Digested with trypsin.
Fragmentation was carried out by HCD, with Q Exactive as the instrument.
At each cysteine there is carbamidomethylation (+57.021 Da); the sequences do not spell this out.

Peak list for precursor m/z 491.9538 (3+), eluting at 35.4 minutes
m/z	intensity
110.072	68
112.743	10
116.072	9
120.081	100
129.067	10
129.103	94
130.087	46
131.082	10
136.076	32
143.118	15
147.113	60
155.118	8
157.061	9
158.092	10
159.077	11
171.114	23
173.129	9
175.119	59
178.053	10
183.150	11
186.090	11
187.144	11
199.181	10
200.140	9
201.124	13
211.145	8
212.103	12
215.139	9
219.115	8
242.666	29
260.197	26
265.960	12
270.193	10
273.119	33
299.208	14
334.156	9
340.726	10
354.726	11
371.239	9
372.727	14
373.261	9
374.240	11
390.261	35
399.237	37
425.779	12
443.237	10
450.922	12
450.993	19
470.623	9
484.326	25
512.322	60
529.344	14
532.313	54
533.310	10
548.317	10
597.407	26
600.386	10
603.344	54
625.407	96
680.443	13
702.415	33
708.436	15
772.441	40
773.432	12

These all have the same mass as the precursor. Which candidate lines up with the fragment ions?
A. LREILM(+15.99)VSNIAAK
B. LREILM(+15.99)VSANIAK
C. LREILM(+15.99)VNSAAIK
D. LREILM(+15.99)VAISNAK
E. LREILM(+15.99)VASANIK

E
Tally of matched b and y ions: 8 for A, 8 for B, 9 for C, 9 for D and 11 for E.

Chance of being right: 99%
Fragment annotation: 129.103 (y1-18), 130.087 (y1-17), 147.113 (y1), 260.197 (y2), 270.193 (b2), 273.119 (int. SAN), 371.239 (a3), 374.240 (y3), 399.237 (b3), 470.623 (precursor-64^3+), 484.326 (a4), 512.322 (b4), 532.313 (y5), 597.407 (a5), 603.344 (y6), 625.407 (b5), 702.415 (y7), 772.441 (b6)